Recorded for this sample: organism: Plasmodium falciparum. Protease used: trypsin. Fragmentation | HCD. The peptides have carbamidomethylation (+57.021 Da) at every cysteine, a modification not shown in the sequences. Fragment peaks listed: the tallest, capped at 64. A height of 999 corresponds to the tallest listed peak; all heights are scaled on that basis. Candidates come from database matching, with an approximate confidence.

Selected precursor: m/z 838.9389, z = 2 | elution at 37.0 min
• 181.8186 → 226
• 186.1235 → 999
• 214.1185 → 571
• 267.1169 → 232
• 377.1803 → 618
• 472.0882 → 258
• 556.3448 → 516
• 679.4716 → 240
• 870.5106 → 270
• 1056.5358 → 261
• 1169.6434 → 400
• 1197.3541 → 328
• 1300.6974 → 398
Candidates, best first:
1. NVYMADLISNPNVVK [90%]
Modified residues: none
Elemental formula: C74H121N19O23S
Monoisotopic mass: 1675.8603 Da
Error: +1.7 ppm
Bonds covered: 5 of 14
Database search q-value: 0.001
Observed mass: 1675.863 Da
Peak assignments:
* 186.1235 = a2
* 214.1185 = b2
* 377.1803 = b3
* 556.3448 = y5
* 870.5106 = y8
* 1169.6434 = y11
* 1300.6974 = y12